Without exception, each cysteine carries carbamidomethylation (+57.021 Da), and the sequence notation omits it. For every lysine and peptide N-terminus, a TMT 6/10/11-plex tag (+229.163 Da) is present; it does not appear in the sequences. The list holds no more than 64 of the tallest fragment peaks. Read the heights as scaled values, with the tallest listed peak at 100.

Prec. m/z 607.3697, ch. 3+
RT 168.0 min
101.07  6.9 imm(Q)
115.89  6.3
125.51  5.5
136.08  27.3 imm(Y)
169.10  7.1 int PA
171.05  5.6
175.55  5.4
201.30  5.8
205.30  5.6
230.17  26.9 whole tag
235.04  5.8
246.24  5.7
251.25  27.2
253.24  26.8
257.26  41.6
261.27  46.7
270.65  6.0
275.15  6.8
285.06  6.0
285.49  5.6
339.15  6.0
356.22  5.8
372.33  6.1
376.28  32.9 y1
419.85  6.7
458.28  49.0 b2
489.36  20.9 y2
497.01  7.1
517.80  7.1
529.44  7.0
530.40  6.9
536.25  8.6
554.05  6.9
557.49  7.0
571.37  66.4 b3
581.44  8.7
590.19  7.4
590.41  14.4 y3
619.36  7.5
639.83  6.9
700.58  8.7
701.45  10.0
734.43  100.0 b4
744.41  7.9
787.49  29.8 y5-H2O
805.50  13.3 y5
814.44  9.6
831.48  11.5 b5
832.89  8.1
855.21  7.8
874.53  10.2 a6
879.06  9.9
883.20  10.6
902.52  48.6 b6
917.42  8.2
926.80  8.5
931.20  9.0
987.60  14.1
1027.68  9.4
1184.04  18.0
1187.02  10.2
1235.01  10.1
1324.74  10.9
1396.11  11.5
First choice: LDIYPAISQTIK (prob. 99%)
PTMs: only the fixed ones; Mass error: +0.7 ppm; Cleavages seen: 9 of 11; Protein: Heparan sulfate proteoglycan 2 (Perlecan) (MGAL_10B011369, A0A8B6D4G6); Protein's organism: Mytilus galloprovincialis; Residues the ladder does not order: L1-D2, S8-Q9

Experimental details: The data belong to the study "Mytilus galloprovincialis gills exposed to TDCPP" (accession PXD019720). The sample originates from Mytilus galloprovincialis. Sample conditions: run type: fraction series; material: gills; mixed conditions: control, solvent control (acetone) and TDCPP 10 µg/L at 7 and 28 days; extract: high pH reversed-phase peptide fraction; fraction: fraction 7. Proteolytic enzyme: trypsin. Mass spectrometer: LTQ Orbitrap Elite.